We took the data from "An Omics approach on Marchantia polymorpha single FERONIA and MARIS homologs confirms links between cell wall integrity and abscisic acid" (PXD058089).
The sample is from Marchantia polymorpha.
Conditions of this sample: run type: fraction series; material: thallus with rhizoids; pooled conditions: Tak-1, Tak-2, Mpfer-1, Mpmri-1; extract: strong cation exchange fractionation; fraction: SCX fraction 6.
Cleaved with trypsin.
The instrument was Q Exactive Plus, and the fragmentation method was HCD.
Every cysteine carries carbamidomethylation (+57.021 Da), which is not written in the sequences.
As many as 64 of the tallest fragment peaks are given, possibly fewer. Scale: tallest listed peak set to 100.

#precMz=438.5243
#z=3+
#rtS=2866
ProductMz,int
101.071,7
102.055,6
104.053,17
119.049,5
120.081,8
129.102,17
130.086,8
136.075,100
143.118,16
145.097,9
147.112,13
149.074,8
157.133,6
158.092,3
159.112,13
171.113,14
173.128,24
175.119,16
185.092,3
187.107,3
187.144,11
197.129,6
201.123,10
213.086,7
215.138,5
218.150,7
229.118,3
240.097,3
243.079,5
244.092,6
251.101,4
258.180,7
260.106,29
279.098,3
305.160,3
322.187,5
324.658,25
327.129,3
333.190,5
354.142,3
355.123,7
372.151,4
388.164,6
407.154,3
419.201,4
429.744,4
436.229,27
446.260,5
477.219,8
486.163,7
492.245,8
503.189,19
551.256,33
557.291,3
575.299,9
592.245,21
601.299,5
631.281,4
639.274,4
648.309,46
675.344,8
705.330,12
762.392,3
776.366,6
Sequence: MQQDYPDNFR - confident
Modifications: none | Molecular formula: C56H80N16O19S | Theoretical neutral mass: 1312.5506 Da | Protein: Ferredoxin--NADP reductase, chloroplastic (AXG93_3612s1120, A0A176WBD1) | Taxon: Marchantia polymorpha | Observed mass: 1312.551 Da | Stretches of unproven order: M1-Q2
Assigned peaks:
| m/z | ion |
|---|---|
| 101.071 | Imm-Q |
| 104.053 | Imm-M |
| 120.081 | Imm-F |
| 136.075 | Imm-Y |
| 158.092 | y1-NH3 |
| 175.119 | y1 |
| 185.092 | int. PD-CO |
| 213.086 | int. PD |
| 243.079 | b2-NH3 |
| 244.092 | int. QD |
| 251.101 | int. DY-CO |
| 260.106 | b2 |
| 279.098 | int. DY |
| 305.160 | y2-NH3 |
| 322.187 | y2 |
| 324.658 | y5^2+ |
| 327.129 | int. PDN |
| 372.151 | int. QQD |
| 388.164 | b3 |
| 407.154 | int. QDY |
| 419.201 | y3-NH3 |
| 436.229 | y3 |
| 486.163 | b4-NH3 |
| 503.189 | b4 |
| 551.256 | y4 |
| 631.281 | y5-NH3 |
| 648.309 | y5 |